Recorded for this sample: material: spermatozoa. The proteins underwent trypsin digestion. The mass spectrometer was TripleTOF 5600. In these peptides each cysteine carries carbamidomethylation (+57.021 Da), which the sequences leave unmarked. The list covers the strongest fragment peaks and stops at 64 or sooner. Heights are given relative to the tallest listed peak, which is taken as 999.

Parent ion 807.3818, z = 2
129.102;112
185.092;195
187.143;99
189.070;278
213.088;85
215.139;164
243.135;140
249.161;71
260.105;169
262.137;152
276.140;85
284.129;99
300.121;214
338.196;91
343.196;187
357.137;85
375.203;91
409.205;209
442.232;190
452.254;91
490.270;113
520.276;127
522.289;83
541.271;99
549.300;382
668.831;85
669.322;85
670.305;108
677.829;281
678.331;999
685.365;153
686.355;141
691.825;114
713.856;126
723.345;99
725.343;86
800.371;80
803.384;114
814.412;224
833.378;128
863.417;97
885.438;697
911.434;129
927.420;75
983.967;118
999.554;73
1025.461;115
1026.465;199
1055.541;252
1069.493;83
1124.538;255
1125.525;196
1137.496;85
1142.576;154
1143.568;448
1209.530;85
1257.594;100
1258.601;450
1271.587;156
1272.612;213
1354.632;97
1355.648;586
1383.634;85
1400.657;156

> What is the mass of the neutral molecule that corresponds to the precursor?
Applying (m/z − 1.00728) × 2 yields 1612.749 Da.

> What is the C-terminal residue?
That is lysine (K).

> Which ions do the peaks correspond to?
129.102 → y1-H2O
189.070 → b2
260.105 → b3
262.137 → y2
300.121 → int PDS
357.137 → int PDSG
409.205 → y3
522.289 → y4
668.831 → y12-H2O²⁺
669.322 → y12-NH3²⁺
677.829 → y12²⁺
685.365 → y5
800.371 → b9
814.412 → y6
885.438 → y7
1055.541 → y9
1125.525 → y10-NH3
1142.576 → y10
1257.594 → y11
1354.632 → y12

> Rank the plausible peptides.
MGAPDSGLAEYLFDK
Estimated probability: 99%

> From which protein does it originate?
Ferritin (FTMT, A0A8D1NHQ0), residues 218 to 232 (not unique: other genes encoding it, 1).

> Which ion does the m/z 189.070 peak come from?
m/z 189.070 represents b2, namely the first 2 residues (MG), charge 1+.

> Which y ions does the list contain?
y2, y3, y4, y5, y6, y7, y9, y10, y11 and y12.

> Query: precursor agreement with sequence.
The error is +2.9 ppm, given a calculated m/z of 807.3794.